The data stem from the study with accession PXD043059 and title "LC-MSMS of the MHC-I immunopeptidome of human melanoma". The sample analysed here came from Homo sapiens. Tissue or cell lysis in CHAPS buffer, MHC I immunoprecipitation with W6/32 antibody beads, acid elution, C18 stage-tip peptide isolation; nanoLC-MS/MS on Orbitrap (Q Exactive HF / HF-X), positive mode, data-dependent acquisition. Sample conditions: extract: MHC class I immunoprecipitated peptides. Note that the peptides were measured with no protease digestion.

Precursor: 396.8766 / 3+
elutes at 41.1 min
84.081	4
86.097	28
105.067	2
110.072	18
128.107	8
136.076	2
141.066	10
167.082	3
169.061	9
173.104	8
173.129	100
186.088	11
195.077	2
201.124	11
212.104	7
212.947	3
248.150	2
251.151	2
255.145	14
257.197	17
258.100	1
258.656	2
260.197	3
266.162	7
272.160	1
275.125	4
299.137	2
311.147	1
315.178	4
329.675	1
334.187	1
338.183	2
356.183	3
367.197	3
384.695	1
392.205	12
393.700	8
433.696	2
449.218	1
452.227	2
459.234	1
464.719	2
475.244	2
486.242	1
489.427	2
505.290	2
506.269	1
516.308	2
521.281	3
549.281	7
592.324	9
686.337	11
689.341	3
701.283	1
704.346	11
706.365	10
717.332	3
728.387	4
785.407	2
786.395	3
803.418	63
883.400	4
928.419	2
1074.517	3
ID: SIANPNSLHHV
How sure: 99%
Other contenders: -
PTMs: none
Elemental formula: C51H81N17O16
Error: +2.7 ppm
Intensity explained: 71%
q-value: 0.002
Observed mass: 1187.608 Da
Order not shown by the fragments: S1-I2, H10-V11
Fragment matches: 255.145 = y2; 392.205 = y3; 505.290 = y4; 592.324 = y5; 706.365 = y6; 803.418 = y7; 459.234 = y8++; 201.124 = b2; 272.160 = b3; 689.341 = y6-NH3; 785.407 = y7-H2O; 786.395 = y7-NH3; 393.700 = y7-NH3++; 486.242 = y9-NH3++; 173.129 = a2; 186.088 = int AN; 212.104 = int NP; 251.151 = int LH; 275.125 = int HH; 299.137 = int PNS; 338.183 = int SLH; 452.227 = int NSLH; 475.244 = int SLHH; 549.281 = int PNSLH; 686.337 = int PNSLHH; 86.097 = Imm-L/I; 110.072 = Imm-H